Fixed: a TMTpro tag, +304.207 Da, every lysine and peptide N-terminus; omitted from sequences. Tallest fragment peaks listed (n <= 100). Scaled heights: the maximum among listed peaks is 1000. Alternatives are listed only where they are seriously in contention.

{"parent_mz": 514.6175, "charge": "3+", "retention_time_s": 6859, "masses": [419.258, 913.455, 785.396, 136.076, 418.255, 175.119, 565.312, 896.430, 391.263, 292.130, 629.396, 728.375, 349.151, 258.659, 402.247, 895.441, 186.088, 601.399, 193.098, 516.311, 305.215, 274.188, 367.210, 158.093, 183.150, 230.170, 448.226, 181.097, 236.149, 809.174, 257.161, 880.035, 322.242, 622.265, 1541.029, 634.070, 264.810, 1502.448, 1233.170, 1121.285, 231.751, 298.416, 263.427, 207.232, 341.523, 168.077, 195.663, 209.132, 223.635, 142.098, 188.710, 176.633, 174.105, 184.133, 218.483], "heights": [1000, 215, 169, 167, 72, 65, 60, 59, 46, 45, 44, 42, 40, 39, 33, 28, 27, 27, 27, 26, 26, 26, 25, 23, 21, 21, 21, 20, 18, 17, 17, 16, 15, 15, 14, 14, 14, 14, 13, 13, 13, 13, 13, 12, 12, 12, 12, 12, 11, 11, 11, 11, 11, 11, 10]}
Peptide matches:
1. NPLQGYYQVR (confidence 99%)
Calculated monoisotopic mass: 1540.8323 Da; Share of listed intensity explained: 78%; Bond coverage: 9 of 9; Protein's organism: Mus musculus; Residues the ladder does not order: none
Assigned peaks: imm Y = 136.076; y1-NH3 = 158.093; y1 = 175.119; QG internal = 186.088; y2-NH3 = 257.161; y2 = 274.188; YQ internal = 292.130; tag ion = 305.215; QGY internal = 349.151; a1 = 391.263; y3 = 402.247; b1 = 419.258; b2 = 516.311; y4 = 565.312; a3 = 601.399; b3 = 629.396; y5 = 728.375; y6 = 785.396; y7-NH3 = 896.430; y7 = 913.455

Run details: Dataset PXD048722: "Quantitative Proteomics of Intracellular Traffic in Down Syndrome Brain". The sample under study is from Mus musculus. Sample conditions: strain: Ts65Dn x B6C3F1 offspring; material: cerebral cortex synaptic fraction; extract: Triton-insoluble synaptic fraction. Proteins were cut into peptides with trypsin. The instrument in this experiment was Orbitrap Fusion.